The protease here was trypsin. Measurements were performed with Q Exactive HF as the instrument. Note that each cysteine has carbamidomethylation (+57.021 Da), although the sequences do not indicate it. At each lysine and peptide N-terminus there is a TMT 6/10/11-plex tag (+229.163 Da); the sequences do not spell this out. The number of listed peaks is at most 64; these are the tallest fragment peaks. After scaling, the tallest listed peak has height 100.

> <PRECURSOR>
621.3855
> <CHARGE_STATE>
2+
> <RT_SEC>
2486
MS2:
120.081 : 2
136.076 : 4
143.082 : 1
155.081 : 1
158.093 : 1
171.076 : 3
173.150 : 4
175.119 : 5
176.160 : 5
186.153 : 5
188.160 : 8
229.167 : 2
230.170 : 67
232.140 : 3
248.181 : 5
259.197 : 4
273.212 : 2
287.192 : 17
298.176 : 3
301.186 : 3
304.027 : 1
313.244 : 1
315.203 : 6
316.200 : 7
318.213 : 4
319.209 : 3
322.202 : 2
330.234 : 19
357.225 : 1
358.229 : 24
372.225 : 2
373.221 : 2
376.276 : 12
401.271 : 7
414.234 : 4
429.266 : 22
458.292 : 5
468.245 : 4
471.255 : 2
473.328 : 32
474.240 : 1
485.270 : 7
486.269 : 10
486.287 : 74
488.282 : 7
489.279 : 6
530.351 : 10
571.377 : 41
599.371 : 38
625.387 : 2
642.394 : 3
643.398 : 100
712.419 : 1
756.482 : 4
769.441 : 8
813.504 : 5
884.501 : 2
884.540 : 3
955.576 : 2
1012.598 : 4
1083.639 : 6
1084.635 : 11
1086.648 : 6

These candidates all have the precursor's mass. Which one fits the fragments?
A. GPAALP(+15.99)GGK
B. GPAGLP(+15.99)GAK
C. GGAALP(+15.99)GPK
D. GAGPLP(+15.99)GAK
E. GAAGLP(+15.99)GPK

E

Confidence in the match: 0.90
Fragment ions: 376.276 -> y_1 | 473.328 -> y_2 | 530.351 -> y_3 | 643.398 -> y_4 | 322.202 -> y_4++ | 756.482 -> y_5 | 813.504 -> y_6 | 884.540 -> y_7 | 955.576 -> y_8 | 287.192 -> b_1 | 358.229 -> b_2 | 429.266 -> b_3 | 486.287 -> b_4 | 599.371 -> b_5 | 712.419 -> b_6 | 769.441 -> b_7 | 625.387 -> y_4-H2O | 259.197 -> a_1 | 330.234 -> a_2 | 401.271 -> a_3 | 458.292 -> a_4 | 571.377 -> a_5 | 143.082 -> int(AA) | 155.081 -> int(GP) | 171.076 -> int(P(+15.99)G) | 230.170 -> intact tag